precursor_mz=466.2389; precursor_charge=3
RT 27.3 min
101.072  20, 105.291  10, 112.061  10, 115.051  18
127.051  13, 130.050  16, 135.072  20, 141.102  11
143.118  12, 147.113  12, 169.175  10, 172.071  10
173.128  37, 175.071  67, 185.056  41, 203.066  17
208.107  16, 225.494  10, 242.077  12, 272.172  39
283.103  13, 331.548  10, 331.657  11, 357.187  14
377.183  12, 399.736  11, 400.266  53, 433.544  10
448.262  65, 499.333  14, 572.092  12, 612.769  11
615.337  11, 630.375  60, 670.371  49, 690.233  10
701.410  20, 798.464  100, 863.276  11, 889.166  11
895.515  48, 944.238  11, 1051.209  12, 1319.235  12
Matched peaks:
147.11	y1
400.27	y3
499.33	y4
630.38	y5
701.41	y6
798.46	y7
399.74	y7 2+
895.52	y8
448.26	y8 2+
203.07	b2
185.06	b2-H2O
242.08	b3-H2O
175.07	a2
172.07	GN internal
101.07	imm Q
Top hit: DSGNQPPAMVPRK [very strong]
Modifications: none; Error: +1.4 ppm; Bond coverage: 8 of 12; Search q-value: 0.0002; Protein: Glutathione S-transferase kappa 1 (Gstk1, Q9DCM2); Residues: 50-62; Measured neutral mass: 1395.695 Da; Order not fixed by the main ion series: D1-S2, G3-Q5, P11-R12

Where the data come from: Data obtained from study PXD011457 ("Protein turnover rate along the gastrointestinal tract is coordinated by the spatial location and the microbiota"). Sample source (organism): Mus musculus. The sample: fraction: SAX fraction pH 11. Proteins were digested with trypsin. Frag. method: HCD.